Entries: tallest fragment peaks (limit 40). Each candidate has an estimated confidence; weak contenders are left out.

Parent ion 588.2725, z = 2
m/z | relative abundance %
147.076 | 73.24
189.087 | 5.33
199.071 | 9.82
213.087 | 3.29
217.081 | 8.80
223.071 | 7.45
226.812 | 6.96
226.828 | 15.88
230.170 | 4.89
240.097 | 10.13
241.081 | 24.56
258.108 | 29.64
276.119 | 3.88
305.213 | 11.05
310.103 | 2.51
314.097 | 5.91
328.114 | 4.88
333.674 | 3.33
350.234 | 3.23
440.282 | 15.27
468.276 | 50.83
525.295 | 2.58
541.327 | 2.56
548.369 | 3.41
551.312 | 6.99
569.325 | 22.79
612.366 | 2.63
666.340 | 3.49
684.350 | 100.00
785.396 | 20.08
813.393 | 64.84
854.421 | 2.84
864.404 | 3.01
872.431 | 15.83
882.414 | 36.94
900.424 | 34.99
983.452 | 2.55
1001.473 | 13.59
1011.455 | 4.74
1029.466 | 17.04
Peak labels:
147.076 → y1 +Q
276.119 → y2 +E
468.276 → b1 +(tmtpro)-Y
569.325 → b2 +T
684.350 → b3 +D
813.393 → b4 +E
900.424 → b5 +S
1029.466 → b6 +E
258.108 → y2-18
551.312 → b2-18
666.340 → b3-18
882.414 → b5-18
1011.455 → b6-18
440.282 → a1
541.327 → a2
785.396 → a4
872.431 → a5
1001.473 → a6
189.087 → internal TD-28
199.071 → internal TD-18
217.081 → internal TD
305.213 → intact tag
Possible peptides: {"(tmtpro)-YTDESEQ": "secure, 99%"}
Chemical formula: C43[13C]7H75N9[15N]2O21 | Explained intensity: 83% | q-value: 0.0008 | Observed mass: 1174.530 Da | Residues the ladder does not order: none

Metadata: Cleavage enzyme: trypsin. Mass spectrometer used: Orbitrap Fusion Lumos.